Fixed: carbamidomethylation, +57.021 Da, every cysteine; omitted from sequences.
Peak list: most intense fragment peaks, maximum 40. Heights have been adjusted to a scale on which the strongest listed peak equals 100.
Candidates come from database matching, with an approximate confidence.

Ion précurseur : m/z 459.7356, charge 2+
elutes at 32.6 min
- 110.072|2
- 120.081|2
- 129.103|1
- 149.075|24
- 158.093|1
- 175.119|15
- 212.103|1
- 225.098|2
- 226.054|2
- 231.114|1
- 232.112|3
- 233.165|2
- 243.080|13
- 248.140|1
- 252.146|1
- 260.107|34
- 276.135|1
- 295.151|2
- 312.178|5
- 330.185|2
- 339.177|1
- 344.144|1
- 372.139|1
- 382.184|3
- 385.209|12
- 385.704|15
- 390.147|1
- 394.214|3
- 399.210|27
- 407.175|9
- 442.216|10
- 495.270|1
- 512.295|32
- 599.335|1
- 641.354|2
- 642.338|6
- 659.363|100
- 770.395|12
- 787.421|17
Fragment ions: {"175.119": "y1", "312.178": "y2", "399.210": "y3", "512.295": "y4", "659.363": "y5", "330.185": "y5^2+", "787.421": "y6", "394.214": "y6^2+", "260.107": "b2", "407.175": "b3", "158.093": "y1-17", "295.151": "y2-17", "382.184": "y3-17", "495.270": "y4-17", "248.140": "y4-17^2+", "641.354": "y5-18", "642.338": "y5-17", "770.395": "y6-17", "385.209": "y6-18^2+", "385.704": "y6-17^2+", "243.080": "b2-17", "390.147": "b3-17", "232.112": "a2", "225.098": "internal SH", "276.135": "internal QF", "110.072": "immonium H", "120.081": "immonium F"}
Sequence: MQFISHR, 99%
Modifications: none | Molecular formula: C40H63N13O10S | Precursor error: +2.7 ppm | Bond coverage: 6 of 6 | Protein match: GTP-binding protein Rit1 (RIT1, Q92963) | Location: 39-45 | Organism: Homo sapiens

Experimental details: Source species: Homo sapiens. Frag. method: HCD.